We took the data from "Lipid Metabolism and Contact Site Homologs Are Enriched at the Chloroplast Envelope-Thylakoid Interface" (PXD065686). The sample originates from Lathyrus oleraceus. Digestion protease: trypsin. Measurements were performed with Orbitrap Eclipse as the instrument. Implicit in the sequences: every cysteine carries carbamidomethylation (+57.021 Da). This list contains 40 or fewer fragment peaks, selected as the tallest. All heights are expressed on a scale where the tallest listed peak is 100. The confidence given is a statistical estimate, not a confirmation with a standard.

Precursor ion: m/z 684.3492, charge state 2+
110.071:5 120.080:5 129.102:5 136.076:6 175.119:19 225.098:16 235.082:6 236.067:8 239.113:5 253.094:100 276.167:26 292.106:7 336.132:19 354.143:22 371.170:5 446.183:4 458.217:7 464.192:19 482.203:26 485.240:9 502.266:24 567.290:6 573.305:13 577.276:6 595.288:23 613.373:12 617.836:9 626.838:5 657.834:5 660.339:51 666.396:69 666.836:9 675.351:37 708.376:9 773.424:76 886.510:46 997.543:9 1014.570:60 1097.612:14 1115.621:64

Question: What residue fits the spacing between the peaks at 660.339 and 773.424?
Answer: The observed gap, 113.085, agrees with the residue mass of leucine or isoleucine (L/I), 113.084.

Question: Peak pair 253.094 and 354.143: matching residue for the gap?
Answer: The observed gap, 101.049, agrees with the residue mass of threonine (T), 101.048.

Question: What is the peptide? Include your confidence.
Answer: DHTQILSAPETR (almost certain, 99%)

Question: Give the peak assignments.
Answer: 175.119 (y1+), 276.167 (y2+), 502.266 (y4+), 573.305 (y5+), 660.339 (y6+), 773.424 (y7+), 886.510 (y8+), 1014.570 (y9+), 1115.621 (y10+), 626.838 (y11++), 253.094 (b2+), 354.143 (b3+), 482.203 (b4+), 595.288 (b5+), 708.376 (b6+), 485.240 (y4-NH3+), 997.543 (y9-NH3+), 1097.612 (y10-H2O+), 617.836 (y11-H2O++), 235.082 (b2-H2O+), 336.132 (b3-H2O+), 464.192 (b4-H2O+), 577.276 (b5-H2O+), 225.098 (a2+), 567.290 (a5+), 675.351 (prec-H2O++), 110.071 (imm(H))